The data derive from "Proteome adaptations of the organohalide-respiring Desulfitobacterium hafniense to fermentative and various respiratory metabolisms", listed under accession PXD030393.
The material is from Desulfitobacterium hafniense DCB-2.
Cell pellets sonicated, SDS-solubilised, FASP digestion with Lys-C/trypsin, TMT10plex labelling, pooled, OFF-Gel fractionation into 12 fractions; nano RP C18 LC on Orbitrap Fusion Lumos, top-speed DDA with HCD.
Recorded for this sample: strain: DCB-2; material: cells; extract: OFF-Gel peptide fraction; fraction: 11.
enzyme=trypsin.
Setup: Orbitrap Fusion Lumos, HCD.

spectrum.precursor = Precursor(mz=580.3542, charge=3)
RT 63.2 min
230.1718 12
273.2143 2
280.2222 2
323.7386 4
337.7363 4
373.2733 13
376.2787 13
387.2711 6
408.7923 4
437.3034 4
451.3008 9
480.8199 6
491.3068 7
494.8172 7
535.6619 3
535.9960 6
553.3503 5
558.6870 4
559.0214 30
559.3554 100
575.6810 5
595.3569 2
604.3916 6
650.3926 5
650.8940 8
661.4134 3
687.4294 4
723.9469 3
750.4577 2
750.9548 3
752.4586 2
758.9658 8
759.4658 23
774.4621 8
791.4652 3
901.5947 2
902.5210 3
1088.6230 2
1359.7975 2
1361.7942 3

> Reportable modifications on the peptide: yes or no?
Yes, it has a TMT 6/10/11-plex tag on the N-terminus, a TMT 6/10/11-plex tag on K1, oxidation on M6 and a TMT 6/10/11-plex tag on K9.

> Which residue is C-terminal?
Lysine, i.e. K.

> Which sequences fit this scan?
1. [TMT6plex]-K[TMT6plex]SVQSM[Oxidation]LDK[TMT6plex] (0.99)

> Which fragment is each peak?
230.1718 whole tag | 337.7363 b2^2 | 376.2787 y1 | 387.2711 b3^2 | 451.3008 b4^2 | 491.3068 y2 | 494.8172 b5^2 | 559.0214 parent-CH4SO^3 | 604.3916 y3 | 687.4294 y4-CH4SO | 774.4621 y5-CH4SO | 901.5947 b4 | 902.5210 y6-CH4SO | 1088.6230 y8-CH4SO

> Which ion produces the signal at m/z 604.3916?
At m/z 604.3916: y3, corresponding to the last 3 residues (LDK), charge 1+.

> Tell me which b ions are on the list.
b2, b3, b4 and b5.